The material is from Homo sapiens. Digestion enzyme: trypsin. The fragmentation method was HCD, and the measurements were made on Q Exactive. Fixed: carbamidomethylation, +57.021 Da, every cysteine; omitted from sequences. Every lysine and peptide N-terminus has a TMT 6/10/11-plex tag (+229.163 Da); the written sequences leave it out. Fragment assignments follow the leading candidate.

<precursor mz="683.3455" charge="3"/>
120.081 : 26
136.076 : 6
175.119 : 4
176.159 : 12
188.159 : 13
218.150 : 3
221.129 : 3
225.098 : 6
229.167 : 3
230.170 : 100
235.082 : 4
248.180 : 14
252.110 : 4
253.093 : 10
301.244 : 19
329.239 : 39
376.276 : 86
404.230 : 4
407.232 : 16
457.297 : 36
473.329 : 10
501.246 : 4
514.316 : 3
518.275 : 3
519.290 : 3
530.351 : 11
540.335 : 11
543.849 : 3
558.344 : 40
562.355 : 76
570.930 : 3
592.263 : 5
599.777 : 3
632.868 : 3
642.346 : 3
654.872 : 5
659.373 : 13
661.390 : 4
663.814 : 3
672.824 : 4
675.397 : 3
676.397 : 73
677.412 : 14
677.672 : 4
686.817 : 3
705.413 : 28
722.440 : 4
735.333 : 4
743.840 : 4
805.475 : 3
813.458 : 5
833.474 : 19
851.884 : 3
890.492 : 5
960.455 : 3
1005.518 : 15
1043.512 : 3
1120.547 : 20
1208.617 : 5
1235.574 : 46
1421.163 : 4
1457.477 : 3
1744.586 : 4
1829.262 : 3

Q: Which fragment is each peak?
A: 230.170 is tag ion | 376.276 is y1 | 562.355 is y2 | 676.397 is y3 | 1235.574 is b9 | 558.344 is b3 | 329.239 is b1 | 457.297 is b2 | 705.413 is b4 | 120.081 is Imm-F | 1120.547 is b8 | 301.244 is a1 | 833.474 is b5 | 407.232 is y4++ | 1005.518 is b7 | 659.373 is y3-NH3 | 530.351 is a3 | 540.335 is b3-H2O | 253.093 is internal-DH | 225.098 is internal-DH-CO | 890.492 is b6 | 813.458 is y4 | 677.672 is parent-NH3+++ | 252.110 is internal-HN | 743.840 is b11++ | 735.333 is b11-NH3++ | 1043.512 is y6 | 686.817 is b10++ | 851.884 is y12-NH3++ | 805.475 is a5

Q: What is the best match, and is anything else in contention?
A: VQTFQGDDDHNWK - very strong, 99%

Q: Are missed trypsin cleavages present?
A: None were missed.

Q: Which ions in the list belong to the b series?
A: b1, b2, b3, b4, b5, b6, b7, b8, b9, b10 and b11.